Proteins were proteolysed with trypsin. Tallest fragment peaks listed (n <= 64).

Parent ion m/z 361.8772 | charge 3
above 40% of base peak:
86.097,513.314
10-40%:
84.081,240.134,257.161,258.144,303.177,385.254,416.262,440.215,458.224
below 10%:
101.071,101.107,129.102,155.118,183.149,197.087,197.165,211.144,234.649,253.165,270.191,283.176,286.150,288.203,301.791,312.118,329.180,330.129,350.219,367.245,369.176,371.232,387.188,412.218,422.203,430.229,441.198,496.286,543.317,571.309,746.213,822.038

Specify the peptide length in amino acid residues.
The peptide has 9 residues.

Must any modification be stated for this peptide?
Modifications to report: none.

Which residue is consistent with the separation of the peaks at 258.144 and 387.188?
Between the peaks lies a gap of 129.044, matching glutamate (E), for which the residue mass is 129.043.

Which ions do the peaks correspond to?
303.177 y2, 416.262 y3, 513.314 y4, 257.161 y4²⁺, 258.144 b2, 387.188 b3, 458.224 b4, 571.309 b5, 286.150 y2-NH3, 496.286 y4-NH3, 240.134 b2-H2O, 369.176 b3-H2O, 440.215 b4-H2O, 441.198 b4-NH3, 101.107 a1, 430.229 a4, 543.317 a5, 183.149 int LP-CO, 211.144 int LP, 270.191 int IR, 312.118 int EEA-H2O, 330.129 int EEA, 367.245 int PIR, 84.081 K-NH3 immonium, 86.097 L/I immonium, 101.071 Q immonium

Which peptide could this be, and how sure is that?
- KEEALPIRQ | very strong